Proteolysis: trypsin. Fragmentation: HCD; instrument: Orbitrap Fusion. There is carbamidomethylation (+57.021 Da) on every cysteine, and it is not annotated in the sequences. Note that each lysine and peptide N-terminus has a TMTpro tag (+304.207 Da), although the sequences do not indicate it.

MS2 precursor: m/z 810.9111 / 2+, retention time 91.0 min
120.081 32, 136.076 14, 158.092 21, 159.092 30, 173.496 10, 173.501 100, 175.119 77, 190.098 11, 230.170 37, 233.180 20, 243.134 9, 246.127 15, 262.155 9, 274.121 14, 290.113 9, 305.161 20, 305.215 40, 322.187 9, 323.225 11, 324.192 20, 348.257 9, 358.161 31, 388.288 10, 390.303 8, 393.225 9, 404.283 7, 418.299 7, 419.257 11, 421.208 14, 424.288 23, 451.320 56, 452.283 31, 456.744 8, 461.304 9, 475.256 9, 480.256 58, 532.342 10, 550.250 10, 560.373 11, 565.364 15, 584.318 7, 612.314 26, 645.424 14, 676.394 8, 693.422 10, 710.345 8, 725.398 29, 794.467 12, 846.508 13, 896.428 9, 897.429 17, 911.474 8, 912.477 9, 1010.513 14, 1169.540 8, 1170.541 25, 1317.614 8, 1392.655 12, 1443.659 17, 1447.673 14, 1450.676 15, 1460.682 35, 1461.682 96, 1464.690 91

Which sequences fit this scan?
FCIWTESAFR [very high, 99%]

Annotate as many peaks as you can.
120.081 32 [Imm-F], 136.076 14 [n/a], 158.092 21 [y1-NH3], 159.092 30 [Imm-W], 173.496 10 [n/a], 173.501 100 [n/a], 175.119 77 [y1], 190.098 11 [n/a], 230.170 37 [n/a], 233.180 20 [n/a], 243.134 9 [n/a], 246.127 15 [n/a], 262.155 9 [n/a], 274.121 14 [n/a], 290.113 9 [n/a], 305.161 20 [y2-NH3], 305.215 40 [whole tag], 322.187 9 [y2], 323.225 11 [n/a], 324.192 20 [n/a], 348.257 9 [n/a], 358.161 31 [n/a], 388.288 10 [n/a], 390.303 8 [n/a], 393.225 9 [y3], 404.283 7 [n/a], 418.299 7 [n/a], 419.257 11 [n/a], 421.208 14 [n/a], 424.288 23 [a1], 451.320 56 [n/a], 452.283 31 [b1], 456.744 8 [n/a], 461.304 9 [n/a], 475.256 9 [n/a], 480.256 58 [y4], 532.342 10 [n/a], 550.250 10 [n/a], 560.373 11 [n/a], 565.364 15 [n/a], 584.318 7 [a2], 612.314 26 [b2], 645.424 14 [n/a], 676.394 8 [n/a], 693.422 10 [n/a], 710.345 8 [y6], 725.398 29 [b3], 794.467 12 [n/a], 846.508 13 [n/a], 896.428 9 [y7], 897.429 17 [n/a], 911.474 8 [b4], 912.477 9 [b4 isotope], 1010.513 14 [n/a], 1169.540 8 [y9], 1170.541 25 [n/a], 1317.614 8 [n/a], 1392.655 12 [n/a], 1443.659 17 [n/a], 1447.673 14 [n/a], 1450.676 15 [n/a], 1460.682 35 [n/a], 1461.682 96 [n/a], 1464.690 91 [n/a]

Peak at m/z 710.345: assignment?
The ion observed at m/z 710.345 is y6. It represents the last 6 residues (TESAFR), charge 1+.